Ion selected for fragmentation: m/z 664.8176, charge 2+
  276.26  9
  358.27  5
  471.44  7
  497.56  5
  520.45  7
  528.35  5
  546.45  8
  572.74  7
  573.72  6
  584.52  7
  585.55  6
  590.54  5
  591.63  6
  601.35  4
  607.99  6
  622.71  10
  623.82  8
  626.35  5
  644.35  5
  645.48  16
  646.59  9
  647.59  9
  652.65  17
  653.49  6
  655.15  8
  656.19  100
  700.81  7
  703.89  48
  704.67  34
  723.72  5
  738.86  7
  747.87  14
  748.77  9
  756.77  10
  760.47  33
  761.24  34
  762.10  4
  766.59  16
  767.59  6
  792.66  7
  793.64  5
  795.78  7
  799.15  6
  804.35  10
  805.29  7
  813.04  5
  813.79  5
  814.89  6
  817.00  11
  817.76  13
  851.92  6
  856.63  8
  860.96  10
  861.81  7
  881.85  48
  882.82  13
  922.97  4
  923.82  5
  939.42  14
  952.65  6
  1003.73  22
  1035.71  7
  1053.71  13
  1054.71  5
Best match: QFTWVFEDTR, near certain, 98%
Modifications: none | Monoisotopic mass: 1327.6197 Da | Explained intensity: 24% | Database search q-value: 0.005 | Neutral mass: 1327.621 Da
Peak identities: y4+ = 520.45 | y6+ = 766.59 | y7+ = 952.65 | y8+ = 1053.71 | b4-NH3+ = 546.45 | b5-NH3+ = 645.48 | b2+ or y2+ = 276.26 | precursor-H2O++ = 656.19 | y6+ 13C = 767.59 | y8+ 13C = 1054.71

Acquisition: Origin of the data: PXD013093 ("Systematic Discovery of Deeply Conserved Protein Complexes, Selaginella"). Taxon: Selaginella moellendorffii. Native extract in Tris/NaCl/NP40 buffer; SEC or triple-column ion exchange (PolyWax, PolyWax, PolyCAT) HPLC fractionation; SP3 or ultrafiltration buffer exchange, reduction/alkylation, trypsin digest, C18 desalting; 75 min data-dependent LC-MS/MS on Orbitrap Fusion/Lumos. Experimental condition: run type: fraction series; material: green tissue; extract: native protein extract, size exclusion chromatography; fraction: SEC fraction 20. Proteins were subjected to digestion with trypsin. These spectra were measured on Orbitrap Fusion Lumos. Fragments were measured at unit resolution, so match them within 0.5 m/z.